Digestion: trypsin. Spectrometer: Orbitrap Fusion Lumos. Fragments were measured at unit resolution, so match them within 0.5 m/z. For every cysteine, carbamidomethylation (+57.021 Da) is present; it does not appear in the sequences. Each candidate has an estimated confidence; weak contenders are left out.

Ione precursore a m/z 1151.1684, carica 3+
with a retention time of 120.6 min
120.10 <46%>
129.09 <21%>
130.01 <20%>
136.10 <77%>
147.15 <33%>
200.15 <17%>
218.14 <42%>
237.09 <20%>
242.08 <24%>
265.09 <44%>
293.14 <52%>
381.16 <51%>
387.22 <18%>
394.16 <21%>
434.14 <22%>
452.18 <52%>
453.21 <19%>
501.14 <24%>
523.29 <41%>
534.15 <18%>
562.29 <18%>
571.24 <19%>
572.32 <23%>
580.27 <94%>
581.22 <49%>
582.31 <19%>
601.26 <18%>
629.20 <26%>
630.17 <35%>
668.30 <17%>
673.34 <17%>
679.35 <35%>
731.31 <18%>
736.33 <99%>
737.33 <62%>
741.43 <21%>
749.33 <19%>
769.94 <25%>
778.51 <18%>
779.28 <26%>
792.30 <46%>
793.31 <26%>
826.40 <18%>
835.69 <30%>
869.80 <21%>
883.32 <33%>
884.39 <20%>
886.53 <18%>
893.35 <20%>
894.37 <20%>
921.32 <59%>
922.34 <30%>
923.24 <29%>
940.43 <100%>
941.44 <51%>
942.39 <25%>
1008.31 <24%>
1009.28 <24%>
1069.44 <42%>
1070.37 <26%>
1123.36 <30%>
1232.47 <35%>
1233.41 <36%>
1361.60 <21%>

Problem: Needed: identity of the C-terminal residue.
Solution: It is lysine (K).

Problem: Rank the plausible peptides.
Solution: NDRDGAYESNGDGFGLSATYEYEGFGVGAAYAK
Probability: 0.99
Other possibilities: none in contention

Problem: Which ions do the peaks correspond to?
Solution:
147.15 y1
218.14 y2
381.16 y3
452.18 y4
523.29 y5
580.27 y6
679.35 y7
736.33 y8
883.32 y9
940.43 y10
1069.44 y11
1232.47 y12
1361.60 y13
501.14 b4
629.20 b6
792.30 b7
921.32 b8
1008.31 b9
778.51 b15++
129.09 y1-H2O
200.15 y2-H2O
434.14 y4-H2O
562.29 y6-H2O
601.26 a6
893.35 a8
869.80 b17-NH3++ or b17-H2O++
120.10 Imm-F
136.10 Imm-Y
453.21 y4 13C
793.31 b7 13C
884.39 y9 13C
922.34 b8 13C
941.44 y10 13C
1070.37 y11 13C

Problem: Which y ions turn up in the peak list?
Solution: y1, y2, y3, y4, y5, y6, y7, y8, y9, y10, y11, y12 and y13.

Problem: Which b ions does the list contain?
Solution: b4, b6, b7, b8, b9 and b15.

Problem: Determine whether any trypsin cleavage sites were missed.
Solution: It contains 1, located after R3.